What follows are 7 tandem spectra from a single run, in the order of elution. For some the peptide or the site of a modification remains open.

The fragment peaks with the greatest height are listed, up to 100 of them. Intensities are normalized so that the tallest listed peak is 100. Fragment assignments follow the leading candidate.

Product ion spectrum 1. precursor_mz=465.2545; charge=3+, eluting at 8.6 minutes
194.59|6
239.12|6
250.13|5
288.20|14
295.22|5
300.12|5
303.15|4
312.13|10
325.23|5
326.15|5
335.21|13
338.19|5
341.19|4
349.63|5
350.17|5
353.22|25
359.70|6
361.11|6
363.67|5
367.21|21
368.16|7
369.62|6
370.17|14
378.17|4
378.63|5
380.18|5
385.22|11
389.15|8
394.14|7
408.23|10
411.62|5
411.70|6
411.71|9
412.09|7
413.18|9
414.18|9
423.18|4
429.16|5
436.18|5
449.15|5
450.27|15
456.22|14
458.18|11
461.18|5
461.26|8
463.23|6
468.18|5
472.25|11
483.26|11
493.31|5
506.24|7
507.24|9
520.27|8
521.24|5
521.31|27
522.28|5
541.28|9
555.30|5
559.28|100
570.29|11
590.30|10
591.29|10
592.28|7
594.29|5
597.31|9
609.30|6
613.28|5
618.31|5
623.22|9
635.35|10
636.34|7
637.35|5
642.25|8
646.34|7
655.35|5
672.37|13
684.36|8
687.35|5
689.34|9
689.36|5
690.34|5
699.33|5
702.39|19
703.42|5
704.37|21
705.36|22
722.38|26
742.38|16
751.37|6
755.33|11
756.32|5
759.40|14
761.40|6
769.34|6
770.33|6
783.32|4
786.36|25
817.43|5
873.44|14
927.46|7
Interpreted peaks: 385.22 (y3), 472.25 (y4), 559.28 (y5), 672.37 (y6), 759.40 (y7), 873.44 (y8), 353.22 (b3), 450.27 (b4), 521.31 (b5), 635.35 (b6), 722.38 (b7), 367.21 (y3-H2O), 541.28 (y5-H2O), 655.35 (y6-NH3), 742.38 (y7-NH3), 927.46 (y9-NH3), 335.21 (b3-H2O), 704.37 (b7-H2O), 705.36 (b7-NH3), 325.23 (a3), 493.31 (a5), 239.12 (internal HT), 312.13 (internal SSH), 326.15 (internal SHT), 370.17 (internal PANS), 413.18 (internal SSHT), 483.26 (internal PANSI), 570.29 (internal PANSIS)
Ranking:
  [-18.0106]-EKIPANSISSHTK - more likely than not, 70%
  none of these - less likely, 30%
Measured neutral mass: 1392.742 Da

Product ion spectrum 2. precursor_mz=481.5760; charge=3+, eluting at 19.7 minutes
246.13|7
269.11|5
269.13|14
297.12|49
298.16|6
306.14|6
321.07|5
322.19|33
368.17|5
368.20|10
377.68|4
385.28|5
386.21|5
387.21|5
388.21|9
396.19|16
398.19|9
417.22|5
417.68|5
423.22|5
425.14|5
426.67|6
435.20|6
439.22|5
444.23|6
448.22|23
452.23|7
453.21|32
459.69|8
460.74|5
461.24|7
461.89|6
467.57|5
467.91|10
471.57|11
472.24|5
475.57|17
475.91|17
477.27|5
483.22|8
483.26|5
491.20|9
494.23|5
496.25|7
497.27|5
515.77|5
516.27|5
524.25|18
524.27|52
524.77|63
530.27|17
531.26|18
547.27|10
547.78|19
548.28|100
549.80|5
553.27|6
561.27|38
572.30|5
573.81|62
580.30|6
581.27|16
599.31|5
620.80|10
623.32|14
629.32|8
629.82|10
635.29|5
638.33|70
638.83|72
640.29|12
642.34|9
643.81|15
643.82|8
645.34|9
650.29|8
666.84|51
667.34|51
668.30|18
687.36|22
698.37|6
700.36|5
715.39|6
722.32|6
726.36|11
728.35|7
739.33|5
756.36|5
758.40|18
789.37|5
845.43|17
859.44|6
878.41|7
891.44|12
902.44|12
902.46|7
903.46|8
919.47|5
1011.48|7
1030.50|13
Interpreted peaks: no ion series assigned
Ranking: none found
Measured neutral mass: 1441.706 Da

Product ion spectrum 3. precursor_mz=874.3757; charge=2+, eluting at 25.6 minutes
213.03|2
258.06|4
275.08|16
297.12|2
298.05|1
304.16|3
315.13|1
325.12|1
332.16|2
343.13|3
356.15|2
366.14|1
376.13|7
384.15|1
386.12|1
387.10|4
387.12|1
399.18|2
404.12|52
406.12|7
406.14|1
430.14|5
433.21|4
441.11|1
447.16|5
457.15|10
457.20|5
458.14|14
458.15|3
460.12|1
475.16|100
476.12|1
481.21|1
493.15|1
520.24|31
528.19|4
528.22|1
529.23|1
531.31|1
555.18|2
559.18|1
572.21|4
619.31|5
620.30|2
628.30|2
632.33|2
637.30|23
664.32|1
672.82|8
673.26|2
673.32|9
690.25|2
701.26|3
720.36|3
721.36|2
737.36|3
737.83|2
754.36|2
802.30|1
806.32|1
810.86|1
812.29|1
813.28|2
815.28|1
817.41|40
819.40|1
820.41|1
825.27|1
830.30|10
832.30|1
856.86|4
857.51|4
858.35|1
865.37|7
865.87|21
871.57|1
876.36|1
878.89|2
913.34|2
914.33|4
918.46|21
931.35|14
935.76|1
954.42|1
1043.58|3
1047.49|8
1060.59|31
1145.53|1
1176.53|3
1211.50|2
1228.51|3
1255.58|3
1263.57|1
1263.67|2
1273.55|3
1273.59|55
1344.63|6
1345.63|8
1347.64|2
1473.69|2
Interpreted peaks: no ion series assigned
Ranking: no reliable match
Measured neutral mass: 1746.737 Da

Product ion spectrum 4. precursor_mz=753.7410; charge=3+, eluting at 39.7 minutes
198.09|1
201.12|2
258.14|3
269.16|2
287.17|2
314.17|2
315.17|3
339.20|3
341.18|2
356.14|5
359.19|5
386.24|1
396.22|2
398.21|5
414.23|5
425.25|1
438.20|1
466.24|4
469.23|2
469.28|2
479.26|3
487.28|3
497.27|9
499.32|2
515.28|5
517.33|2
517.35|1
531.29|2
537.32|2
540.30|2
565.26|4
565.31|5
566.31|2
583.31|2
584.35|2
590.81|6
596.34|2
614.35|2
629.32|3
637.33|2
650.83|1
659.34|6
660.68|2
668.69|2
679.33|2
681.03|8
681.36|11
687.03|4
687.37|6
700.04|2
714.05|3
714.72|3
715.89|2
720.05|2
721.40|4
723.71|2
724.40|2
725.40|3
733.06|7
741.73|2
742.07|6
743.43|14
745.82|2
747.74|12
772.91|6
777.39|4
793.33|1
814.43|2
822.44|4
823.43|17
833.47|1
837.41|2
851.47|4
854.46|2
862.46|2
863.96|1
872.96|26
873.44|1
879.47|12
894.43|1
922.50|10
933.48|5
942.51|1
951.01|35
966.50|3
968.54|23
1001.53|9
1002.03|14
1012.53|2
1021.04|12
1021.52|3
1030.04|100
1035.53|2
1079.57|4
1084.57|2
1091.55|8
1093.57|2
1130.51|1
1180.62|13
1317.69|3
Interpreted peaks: 517.33 (y4), 968.54 (y8), 1180.62 (y10), 590.81 (y10 2+), 1317.69 (y11), 659.34 (y11 2+), 715.89 (y12 2+), 772.91 (y13 2+), 823.43 (y14 2+), 872.96 (y15 2+), 922.50 (y16 2+), 951.01 (y17 2+), 1001.53 (y18 2+), 1030.04 (y19 2+), 687.03 (y19 3+), 720.05 (y20 3+), 201.12 (b2), 258.14 (b3), 359.19 (b4), 515.28 (b6), 614.35 (b7), 1079.57 (b11), 540.30 (b11 2+), 499.32 (y4-H2O), 854.46 (y7-NH3), 650.83 (y11-NH3 2+), 814.43 (y14-H2O 2+), 863.96 (y15-H2O 2+), 1021.04 (y19-H2O 2+), 341.18 (b4-H2O), 398.21 (b5-H2O), 497.27 (b6-H2O), 596.34 (b7-H2O), 531.29 (b11-H2O 2+), 637.33 (b13-H2O 2+), 487.28 (a6), 747.74 (prec-H2O 3+), 315.17 (internal VTN), 414.23 (internal VVTN), 466.24 (internal TNLH), 687.37 (y19 3+ isotope), 1002.03 (y18 2+ isotope)
Ranking:
  TVGTGVVTNLHPDPAPE[+57.0215]ELKK - less likely, 15%
  TVGTGVVTNLHPDPAPEELK[+57.0215]K - less likely, 10%
  none of these - more likely than not, 75%
Localization is not certain.
Measured neutral mass: 2258.201 Da

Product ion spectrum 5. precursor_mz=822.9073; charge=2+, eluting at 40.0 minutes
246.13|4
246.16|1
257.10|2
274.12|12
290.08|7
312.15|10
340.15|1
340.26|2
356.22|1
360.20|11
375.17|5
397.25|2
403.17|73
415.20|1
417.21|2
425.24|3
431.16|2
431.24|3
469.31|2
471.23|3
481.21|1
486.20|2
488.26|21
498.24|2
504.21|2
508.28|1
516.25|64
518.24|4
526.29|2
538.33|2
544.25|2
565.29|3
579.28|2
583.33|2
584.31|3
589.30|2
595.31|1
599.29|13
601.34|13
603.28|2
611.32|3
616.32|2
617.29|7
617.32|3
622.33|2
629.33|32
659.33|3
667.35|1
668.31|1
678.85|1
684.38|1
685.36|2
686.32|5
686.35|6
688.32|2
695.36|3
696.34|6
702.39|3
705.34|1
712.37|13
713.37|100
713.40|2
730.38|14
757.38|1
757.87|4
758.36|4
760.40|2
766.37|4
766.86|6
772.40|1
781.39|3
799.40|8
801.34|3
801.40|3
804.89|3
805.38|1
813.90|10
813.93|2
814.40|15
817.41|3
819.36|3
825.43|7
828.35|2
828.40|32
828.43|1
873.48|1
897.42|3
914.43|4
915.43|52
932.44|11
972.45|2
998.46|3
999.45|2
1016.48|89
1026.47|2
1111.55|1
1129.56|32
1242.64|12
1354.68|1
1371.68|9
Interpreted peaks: 360.20 (y3), 431.24 (y4), 488.26 (y5), 616.32 (y6), 713.37 (y7), 828.40 (y8), 915.43 (y9), 1016.48 (y10), 1129.56 (y11), 565.29 (y11 2+), 1242.64 (y12), 1371.68 (y13), 686.35 (y13 2+), 766.37 (y14 2+), 274.12 (b2), 403.17 (b3), 516.25 (b4), 629.33 (b5), 730.38 (b6), 817.41 (b7), 932.44 (b8), 471.23 (y5-NH3), 599.29 (y6-NH3), 696.34 (y7-NH3), 897.42 (y9-H2O), 998.46 (y10-H2O), 999.45 (y10-NH3), 1111.55 (y11-H2O), 498.24 (b4-H2O), 611.32 (b5-H2O), 712.37 (b6-H2O), 799.40 (b7-H2O), 914.43 (b8-H2O), 246.13 (a2), 375.17 (a3), 601.34 (a5), 702.39 (a6), 813.90 (prec-H2O 2+), 290.08 (internal C[+57.0215]E), 356.22 (internal ELL), 766.86 (y14 2+ isotope), 814.40 (prec-H2O 2+ isotope)
Ranking:
  IC[+57.0215]ELLTSDPQGANAR - more likely than not, 75%
  none of these - less likely, 25%
Measured neutral mass: 1643.800 Da

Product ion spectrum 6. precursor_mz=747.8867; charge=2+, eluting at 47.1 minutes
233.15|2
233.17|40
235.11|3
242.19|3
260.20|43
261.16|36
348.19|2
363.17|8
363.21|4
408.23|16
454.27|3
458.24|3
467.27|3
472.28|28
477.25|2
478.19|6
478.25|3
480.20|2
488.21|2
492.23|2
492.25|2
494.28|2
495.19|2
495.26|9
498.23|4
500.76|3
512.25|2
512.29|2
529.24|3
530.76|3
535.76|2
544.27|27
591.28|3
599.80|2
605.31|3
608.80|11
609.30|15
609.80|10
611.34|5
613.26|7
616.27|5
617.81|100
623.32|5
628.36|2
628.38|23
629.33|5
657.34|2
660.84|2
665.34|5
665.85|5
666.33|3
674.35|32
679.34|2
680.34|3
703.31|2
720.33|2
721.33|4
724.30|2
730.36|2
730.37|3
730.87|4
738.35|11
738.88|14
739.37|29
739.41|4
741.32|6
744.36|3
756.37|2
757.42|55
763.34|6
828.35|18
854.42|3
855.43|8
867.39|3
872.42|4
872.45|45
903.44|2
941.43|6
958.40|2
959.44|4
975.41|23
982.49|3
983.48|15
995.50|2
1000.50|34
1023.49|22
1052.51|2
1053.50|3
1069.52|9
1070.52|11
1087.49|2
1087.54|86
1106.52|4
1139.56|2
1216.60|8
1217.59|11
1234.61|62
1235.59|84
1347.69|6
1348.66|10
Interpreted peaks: 260.20 (y2), 472.28 (y4), 628.38 (y5), 757.42 (y6), 872.45 (y7), 1000.50 (y8), 500.76 (y8 2+), 1087.54 (y9), 544.27 (y9 2+), 1234.61 (y10), 617.81 (y10 2+), 1347.69 (y11), 674.35 (y11 2+), 261.16 (b2), 408.23 (b3), 495.26 (b4), 623.32 (b5), 738.35 (b6), 867.39 (b7), 1023.49 (b8), 512.25 (b8 2+), 1348.66 (b11), 242.19 (y2-H2O), 454.27 (y4-H2O), 739.41 (y6-H2O), 855.43 (y7-NH3), 982.49 (y8-H2O), 983.48 (y8-NH3), 492.25 (y8-NH3 2+), 1069.52 (y9-H2O), 1070.52 (y9-NH3), 535.76 (y9-NH3 2+), 1216.60 (y10-H2O), 1217.59 (y10-NH3), 608.80 (y10-H2O 2+), 665.34 (y11-H2O 2+), 477.25 (b4-H2O), 605.31 (b5-H2O), 720.33 (b6-H2O), 721.33 (b6-NH3), 666.33 (b11-NH3 2+), 233.17 (a2), 467.27 (a4), 995.50 (a8), 738.88 (prec-H2O 2+), 739.37 (prec-NH3 2+), 235.11 (internal FS), 348.19 (internal LFS), 363.17 (internal FSQ), 478.19 (internal FSQD), 498.23 (internal DERP), 529.24 (internal QDER), 609.30 (y10-H2O 2+ isotope)
Ranking:
  FLFSQDERPDIK - almost certain, 99%
PTMs: none
Elemental formula: C68H103N17O21
Backbone bonds with an ion: 10 of 11
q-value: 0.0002
Measured neutral mass: 1493.759 Da

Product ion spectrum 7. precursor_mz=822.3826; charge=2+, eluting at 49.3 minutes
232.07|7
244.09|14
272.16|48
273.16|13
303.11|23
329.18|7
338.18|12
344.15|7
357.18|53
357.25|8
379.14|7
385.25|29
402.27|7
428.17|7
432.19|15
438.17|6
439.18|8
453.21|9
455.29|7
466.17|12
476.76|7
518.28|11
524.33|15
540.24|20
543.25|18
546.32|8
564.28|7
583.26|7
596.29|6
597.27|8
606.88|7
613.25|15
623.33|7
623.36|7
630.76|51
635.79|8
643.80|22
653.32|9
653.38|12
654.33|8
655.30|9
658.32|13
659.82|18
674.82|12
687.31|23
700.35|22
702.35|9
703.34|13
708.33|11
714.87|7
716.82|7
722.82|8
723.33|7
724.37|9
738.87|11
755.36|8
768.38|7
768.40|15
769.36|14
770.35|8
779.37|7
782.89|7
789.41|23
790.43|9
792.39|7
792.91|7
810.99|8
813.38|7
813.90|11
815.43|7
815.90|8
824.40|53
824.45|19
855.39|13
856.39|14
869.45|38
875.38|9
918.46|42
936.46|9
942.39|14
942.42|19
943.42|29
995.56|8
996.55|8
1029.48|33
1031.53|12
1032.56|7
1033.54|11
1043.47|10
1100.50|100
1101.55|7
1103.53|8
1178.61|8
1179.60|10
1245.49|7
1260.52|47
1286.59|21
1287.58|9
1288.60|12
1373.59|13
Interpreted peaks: 524.33 (y4), 653.38 (y5), 768.40 (y6), 869.45 (y7), 1029.48 (y8), 1286.59 (y10), 643.80 (y10 2+), 700.35 (y11 2+), 244.09 (b2), 357.18 (b3), 543.25 (b4), 875.38 (b7), 755.36 (y12-H2O 2+), 597.27 (b5-NH3), 329.18 (a3), 813.38 (prec-NH3 2+)
Ranking:
  DQLWAC[+57.0215]TDEHVLR selected as M+1 - almost certain, 99%
PTMs: carbamidomethylation on C6
Elemental formula: C70H107N21O23S
Backbone bonds with an ion: 8 of 12
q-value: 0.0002
Measured neutral mass: 1642.751 Da (M+1 peak)

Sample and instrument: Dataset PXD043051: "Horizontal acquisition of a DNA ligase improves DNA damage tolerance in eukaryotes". Sample origin: Adineta vaga. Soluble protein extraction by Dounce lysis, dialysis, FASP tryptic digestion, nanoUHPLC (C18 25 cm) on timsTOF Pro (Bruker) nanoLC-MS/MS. Recorded for this sample: material: whole animal soluble protein extract. The digest was prepared with trypsin. Spectra from timsTOF Pro.